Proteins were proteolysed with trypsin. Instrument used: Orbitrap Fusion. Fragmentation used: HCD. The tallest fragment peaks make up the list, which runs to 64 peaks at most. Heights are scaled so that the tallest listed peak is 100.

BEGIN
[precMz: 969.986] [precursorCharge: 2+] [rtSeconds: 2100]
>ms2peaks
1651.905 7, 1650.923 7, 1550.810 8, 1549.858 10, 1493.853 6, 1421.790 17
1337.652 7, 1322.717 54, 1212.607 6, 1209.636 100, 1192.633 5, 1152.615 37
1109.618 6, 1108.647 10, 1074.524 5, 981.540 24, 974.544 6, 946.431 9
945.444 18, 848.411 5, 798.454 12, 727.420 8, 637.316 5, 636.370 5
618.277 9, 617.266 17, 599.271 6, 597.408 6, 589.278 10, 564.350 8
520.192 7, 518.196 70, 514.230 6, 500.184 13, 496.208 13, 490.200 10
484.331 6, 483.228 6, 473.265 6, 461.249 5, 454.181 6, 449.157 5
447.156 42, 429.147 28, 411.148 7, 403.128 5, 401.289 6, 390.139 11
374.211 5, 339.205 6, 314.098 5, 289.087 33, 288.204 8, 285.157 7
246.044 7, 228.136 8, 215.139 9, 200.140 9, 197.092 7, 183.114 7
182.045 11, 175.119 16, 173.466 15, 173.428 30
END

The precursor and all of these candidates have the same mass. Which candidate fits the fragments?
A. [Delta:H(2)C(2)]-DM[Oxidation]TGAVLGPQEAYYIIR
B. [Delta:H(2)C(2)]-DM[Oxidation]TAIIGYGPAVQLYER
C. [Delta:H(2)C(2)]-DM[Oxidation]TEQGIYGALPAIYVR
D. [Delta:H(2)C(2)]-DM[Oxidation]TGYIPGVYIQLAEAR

A
Matches among the b and y ions: 16 for A, 4 for B, 4 for C and 5 for D.

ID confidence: fairly high
Identified fragments: 175.119: y1; 228.136: int(GAV); 288.204: y2; 289.087: b2; 390.139: b3; 401.289: y3; 429.147: b4-H2O; 447.156: b4; 490.200: a5; 500.184: b5-H2O; 518.196: b5; 564.350: y4; 617.266: b6; 727.420: y5; 798.454: y6; 1152.615: y9; 1209.636: y10; 1322.717: y11; 1421.790: y12; 1549.858: y14; 1650.923: y15